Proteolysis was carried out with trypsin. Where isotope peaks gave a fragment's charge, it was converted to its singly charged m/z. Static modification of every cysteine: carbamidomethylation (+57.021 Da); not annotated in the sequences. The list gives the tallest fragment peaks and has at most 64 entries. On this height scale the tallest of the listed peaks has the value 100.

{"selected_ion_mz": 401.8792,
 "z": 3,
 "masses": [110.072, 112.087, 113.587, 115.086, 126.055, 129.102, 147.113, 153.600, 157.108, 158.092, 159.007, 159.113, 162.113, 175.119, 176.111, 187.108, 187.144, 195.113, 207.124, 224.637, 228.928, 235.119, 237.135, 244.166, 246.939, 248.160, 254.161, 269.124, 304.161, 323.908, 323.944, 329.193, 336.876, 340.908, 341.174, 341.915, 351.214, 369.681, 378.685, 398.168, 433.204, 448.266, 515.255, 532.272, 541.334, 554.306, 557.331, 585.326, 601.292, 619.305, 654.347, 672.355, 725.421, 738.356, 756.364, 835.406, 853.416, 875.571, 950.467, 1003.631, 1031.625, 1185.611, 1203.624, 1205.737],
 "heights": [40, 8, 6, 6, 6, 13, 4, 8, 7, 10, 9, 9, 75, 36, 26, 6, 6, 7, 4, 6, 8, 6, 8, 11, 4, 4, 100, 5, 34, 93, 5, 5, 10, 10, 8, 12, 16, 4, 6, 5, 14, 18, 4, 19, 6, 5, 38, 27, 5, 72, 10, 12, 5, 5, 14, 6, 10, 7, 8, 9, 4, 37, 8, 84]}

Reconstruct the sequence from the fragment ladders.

With a charge of 3+, the precursor at m/z 401.8792 amounts to 1202.616 Da as a neutral molecule.

Reading from the C-terminal end, the y series starts at water plus a proton (19.018):
y1 175.119: +156.101 = R
y2 304.161: +129.042 = E
y3 433.204: +129.043 = E
y4 532.272: +99.068 = V
y5 619.305: +87.033 = S
y6 756.364: +137.059 = H
y7 853.416: +97.052 = P
y8 950.467: +97.051 = P
Last y -> MH+ (whole peptide): 253.16 = a gap that may be P + R (this step gives no order)

Reading the b ions from the N-terminus, with a proton (1.007) as the start:
b2 254.161: +253.154 = a gap that may be P + R (this step gives no order)
b3 351.214: +97.053 = P
b4 448.266: +97.052 = P
b5 585.326: +137.060 = H
b6 672.355: +87.029 = S

From these steps alone: {253.154}PPHSVEER.

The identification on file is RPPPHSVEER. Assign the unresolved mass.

RP accounts for the 253.154 gap (calc. 253.154).
The peptide's calculated mass is 1202.616 Da.

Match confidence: 0.99
Marked peaks:
175.119 y1+
304.161 y2+
433.204 y3+
532.272 y4+
619.305 y5+
756.364 y6+
378.685 y6++
853.416 y7+
950.467 y8+
254.161 b2+
351.214 b3+
176.111 b3++
448.266 b4+
224.637 b4++
585.326 b5+
672.355 b6+
515.255 b9++
157.108 y1-H2O+
158.092 y1-NH3+
601.292 y5-H2O+
738.356 y6-H2O+
369.681 y6-H2O++
835.406 y7-H2O+
237.135 b2-NH3+
654.347 b6-H2O+
557.331 a5+
1203.624 p+
159.113 internal-SV-CO
187.108 internal-SV
195.113 internal-PP
207.124 internal-PH-CO
235.119 internal-PH
110.072 Imm-H
112.087 Imm-R-NH3